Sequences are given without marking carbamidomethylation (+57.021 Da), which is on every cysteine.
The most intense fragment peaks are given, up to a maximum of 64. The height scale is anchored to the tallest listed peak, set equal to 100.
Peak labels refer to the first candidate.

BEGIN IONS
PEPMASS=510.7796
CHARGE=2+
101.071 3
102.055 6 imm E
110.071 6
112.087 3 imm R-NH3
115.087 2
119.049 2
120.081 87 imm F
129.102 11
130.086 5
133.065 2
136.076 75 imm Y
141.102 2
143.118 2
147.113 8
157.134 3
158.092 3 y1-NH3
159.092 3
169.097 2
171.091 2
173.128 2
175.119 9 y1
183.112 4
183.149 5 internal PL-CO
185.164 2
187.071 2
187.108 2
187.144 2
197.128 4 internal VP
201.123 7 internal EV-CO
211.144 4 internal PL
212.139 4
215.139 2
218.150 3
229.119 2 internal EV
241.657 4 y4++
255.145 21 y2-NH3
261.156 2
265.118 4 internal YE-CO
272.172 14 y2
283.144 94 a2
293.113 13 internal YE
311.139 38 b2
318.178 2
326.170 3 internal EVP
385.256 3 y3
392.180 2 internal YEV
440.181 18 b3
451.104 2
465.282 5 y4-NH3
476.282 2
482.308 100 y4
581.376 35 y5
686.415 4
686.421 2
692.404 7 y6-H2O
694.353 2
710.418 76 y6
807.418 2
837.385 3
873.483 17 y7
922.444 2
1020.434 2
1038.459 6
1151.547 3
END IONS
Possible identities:
- FYEVPLPR: confident, 99%
Elemental formula: C50H73N11O12; Calculated monoisotopic mass: 1019.5440 Da; Precursor mass error: +0.6 ppm; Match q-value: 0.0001; Source protein: Titin isoform X1 (ttn.1, A0AC58GHJ4); Organism: Danio rerio; Neutral mass: 1019.545 Da; Order not shown by the fragments: none

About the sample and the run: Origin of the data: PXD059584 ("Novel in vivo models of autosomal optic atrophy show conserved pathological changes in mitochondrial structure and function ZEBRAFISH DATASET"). Sample source (organism): Danio rerio. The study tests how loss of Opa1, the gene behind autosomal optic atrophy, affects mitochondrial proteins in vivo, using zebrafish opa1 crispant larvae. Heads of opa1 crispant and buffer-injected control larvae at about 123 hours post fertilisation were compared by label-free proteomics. Sample conditions: material: larval heads. Proteolysis was carried out with trypsin. Mass spectrometer: Q Exactive. Note that fragments of known charge are reported as if singly charged.